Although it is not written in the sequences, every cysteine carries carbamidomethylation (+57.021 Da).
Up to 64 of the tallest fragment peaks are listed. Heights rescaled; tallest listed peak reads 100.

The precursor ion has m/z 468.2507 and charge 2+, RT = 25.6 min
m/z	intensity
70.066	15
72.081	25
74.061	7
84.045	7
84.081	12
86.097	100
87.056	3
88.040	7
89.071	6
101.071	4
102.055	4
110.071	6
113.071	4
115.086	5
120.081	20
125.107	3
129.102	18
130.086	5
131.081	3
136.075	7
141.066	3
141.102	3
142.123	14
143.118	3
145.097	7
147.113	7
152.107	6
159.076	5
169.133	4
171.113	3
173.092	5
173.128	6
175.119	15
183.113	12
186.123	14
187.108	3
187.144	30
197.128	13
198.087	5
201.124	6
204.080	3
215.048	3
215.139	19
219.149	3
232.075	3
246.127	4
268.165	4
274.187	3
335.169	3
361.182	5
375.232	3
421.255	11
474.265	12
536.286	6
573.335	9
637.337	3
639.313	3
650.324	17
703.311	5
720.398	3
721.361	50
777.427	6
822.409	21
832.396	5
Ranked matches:
#1 LTANDFVR - 0.99
Calculated mass: 934.4872 Da | Precursor mass error: -0.4 ppm | Share of listed intensity explained: 59% | Bond coverage: 7 of 7 | Observed mass: 934.487 Da
Matched peaks:
70.066	15	?
72.081	25	imm(V)
74.061	7	imm(T)
84.045	7	?
84.081	12	?
86.097	100	imm(L/I)
87.056	3	imm(N)
88.040	7	imm(D)
89.071	6	?
101.071	4	?
102.055	4	?
110.071	6	?
113.071	4	?
115.086	5	?
120.081	20	imm(F)
125.107	3	?
129.102	18	?
130.086	5	?
131.081	3	?
136.075	7	?
141.066	3	?
141.102	3	?
142.123	14	?
143.118	3	?
145.097	7	internal TA-CO
147.113	7	?
152.107	6	?
159.076	5	?
169.133	4	?
171.113	3	?
173.092	5	internal TA
173.128	6	?
175.119	15	y1
183.113	12	?
186.123	14	?
187.108	3	?
187.144	30	a2
197.128	13	b2-H2O
198.087	5	?
201.124	6	?
204.080	3	?
215.048	3	?
215.139	19	b2
219.149	3	?
232.075	3	?
246.127	4	?
268.165	4	b3-H2O
274.187	3	y2
335.169	3	?
361.182	5	y6(2+)
375.232	3	?
421.255	11	y3
474.265	12	?
536.286	6	y4
573.335	9	?
637.337	3	?
639.313	3	?
650.324	17	y5
703.311	5	?
720.398	3	?
721.361	50	y6
777.427	6	?
822.409	21	y7
832.396	5	?

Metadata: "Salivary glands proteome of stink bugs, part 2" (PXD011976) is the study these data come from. organism=Nezara viridula. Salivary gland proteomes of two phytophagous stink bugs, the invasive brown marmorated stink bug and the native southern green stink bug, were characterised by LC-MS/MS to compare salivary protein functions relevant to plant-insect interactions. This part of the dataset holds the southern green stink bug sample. Recorded for this sample: material: salivary glands; sex and stage: mature female; extract: soluble protein extract, trypsin digest. Digestion of the proteins employed trypsin. Mass spectrometer: Q Exactive Plus.